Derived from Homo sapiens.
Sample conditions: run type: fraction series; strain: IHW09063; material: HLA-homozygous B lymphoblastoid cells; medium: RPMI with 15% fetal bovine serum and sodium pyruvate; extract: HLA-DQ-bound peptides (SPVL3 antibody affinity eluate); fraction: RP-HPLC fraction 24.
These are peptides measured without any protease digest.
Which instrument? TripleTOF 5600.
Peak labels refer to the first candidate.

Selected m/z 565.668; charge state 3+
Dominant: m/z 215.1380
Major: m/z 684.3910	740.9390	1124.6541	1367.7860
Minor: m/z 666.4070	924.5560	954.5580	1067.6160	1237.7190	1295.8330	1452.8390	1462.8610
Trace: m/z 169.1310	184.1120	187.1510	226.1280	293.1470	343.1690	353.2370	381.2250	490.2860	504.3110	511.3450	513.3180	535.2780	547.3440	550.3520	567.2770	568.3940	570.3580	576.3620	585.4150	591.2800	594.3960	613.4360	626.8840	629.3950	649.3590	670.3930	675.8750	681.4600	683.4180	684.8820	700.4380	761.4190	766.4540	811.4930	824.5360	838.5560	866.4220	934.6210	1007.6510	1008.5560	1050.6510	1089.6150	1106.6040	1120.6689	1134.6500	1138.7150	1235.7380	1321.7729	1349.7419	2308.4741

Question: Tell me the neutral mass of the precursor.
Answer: With 1.00728 as the proton mass, (m/z − 1.00728) × 3 = 1693.982 Da.

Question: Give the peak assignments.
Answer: y(2) +PV 215.1380; y(6) 670.3930; b(7) 811.4930; b(9)++ +IT 513.3180; b(10) +L 1138.7150; b(11)++ +N 626.8840; b(12) +D 1367.7860; b(12)++ 684.3910; b(13)++ +L 740.9390; b(6)-NH3 666.4070; b(9)-H2O++ 504.3110; b(11)-NH3 1235.7380; b(12)-NH3++ 675.8750; b(13)-H2O 1462.8610; internal LND 343.1690; internal ILRQ 511.3450; b(12)++ 13C 684.8820

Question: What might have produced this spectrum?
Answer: DKGILRQITLNDLPV
Confidence: confident